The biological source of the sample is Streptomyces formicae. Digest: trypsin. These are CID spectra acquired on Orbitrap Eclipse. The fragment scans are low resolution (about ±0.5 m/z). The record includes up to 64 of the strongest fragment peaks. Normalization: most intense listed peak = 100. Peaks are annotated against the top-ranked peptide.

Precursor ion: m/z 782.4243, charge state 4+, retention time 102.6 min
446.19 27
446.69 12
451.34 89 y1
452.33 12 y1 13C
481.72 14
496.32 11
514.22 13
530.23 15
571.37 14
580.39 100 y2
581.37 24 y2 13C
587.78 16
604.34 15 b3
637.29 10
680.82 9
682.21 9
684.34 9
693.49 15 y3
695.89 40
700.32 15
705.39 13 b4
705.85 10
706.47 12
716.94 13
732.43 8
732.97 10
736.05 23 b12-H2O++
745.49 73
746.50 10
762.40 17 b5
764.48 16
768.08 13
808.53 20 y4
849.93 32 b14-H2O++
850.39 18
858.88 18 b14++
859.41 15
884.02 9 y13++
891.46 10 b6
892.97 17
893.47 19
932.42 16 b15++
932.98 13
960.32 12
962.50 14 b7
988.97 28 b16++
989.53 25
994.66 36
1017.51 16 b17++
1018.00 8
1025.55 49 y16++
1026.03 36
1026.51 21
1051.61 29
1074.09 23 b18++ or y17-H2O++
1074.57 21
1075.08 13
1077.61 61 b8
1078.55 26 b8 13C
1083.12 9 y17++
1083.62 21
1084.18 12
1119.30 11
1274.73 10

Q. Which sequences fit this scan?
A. [TMTpro]-VEATGEADPVSQDIFIGITADLEK[TMTpro] 99%